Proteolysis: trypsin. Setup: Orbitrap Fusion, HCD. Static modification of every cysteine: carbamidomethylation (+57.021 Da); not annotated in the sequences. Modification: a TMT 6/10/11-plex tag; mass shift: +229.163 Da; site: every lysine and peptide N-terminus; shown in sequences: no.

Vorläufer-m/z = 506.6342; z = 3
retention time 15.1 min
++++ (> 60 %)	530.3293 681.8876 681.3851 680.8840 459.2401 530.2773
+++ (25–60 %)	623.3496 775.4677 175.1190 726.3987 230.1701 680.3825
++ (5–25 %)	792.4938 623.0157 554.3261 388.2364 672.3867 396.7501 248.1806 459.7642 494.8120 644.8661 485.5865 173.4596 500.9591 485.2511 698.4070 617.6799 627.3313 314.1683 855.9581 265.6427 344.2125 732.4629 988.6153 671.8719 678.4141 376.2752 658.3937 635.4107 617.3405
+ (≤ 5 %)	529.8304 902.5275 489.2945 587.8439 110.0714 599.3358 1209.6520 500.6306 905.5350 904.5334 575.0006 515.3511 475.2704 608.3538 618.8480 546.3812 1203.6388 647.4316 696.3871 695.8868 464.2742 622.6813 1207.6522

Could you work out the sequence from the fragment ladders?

Neutral precursor mass: 1516.881 Da, from m/z 506.6342 at charge 3+.

Starting from water plus a proton (19.018), the y series reads from the C-terminus:
y1 175.1190: +156.1012 = R
y 792.4938: +617.3748 = an unresolved gap
y 988.6153: +196.1215 = a gap that fits P + V (order open)
Gap from the last y ion to MH+: 529.27 = a gap that fits H + Y, or N + W, after taking off the terminal +229.16 (order open)

Series: b; read from: N-terminus; start: a proton (1.007):
b1 344.2125: +343.2052 = N with the terminal +229.16
b2 459.2401: +115.0276 = D
b3 530.2773: +71.0372 = A
b4 627.3313: +97.0540 = P
b5 726.3987: +99.0674 = V

The steps fix NDAPV[617.3748]R, where a mass stands for residues that they leave open.

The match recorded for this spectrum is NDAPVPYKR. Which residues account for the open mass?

Gap 617.3748 -> PYK[TMT6plex] (617.374)
The whole peptide comes to 1516.877 Da, against 1516.881 measured.

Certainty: very high
Annotation: y1 at 175.1190, tag ion at 230.1701, b1 at 344.2125, y4-17^2 at 388.2364, y4^2 at 396.7501, b2 at 459.2401, y6^2 at 494.8120, precursor-18^3 at 500.6306, precursor-17^3 at 500.9591, y2-17 at 515.3511, b3 at 530.2773, y7^2 at 530.3293, y8^2 at 587.8439, a4 at 599.3358, b4 at 627.3313, b8^2 at 672.3867, y3-17 at 678.4141, a5 at 698.4070, b5 at 726.3987, y4-17 at 775.4677, y4 at 792.4938, y6 at 988.6153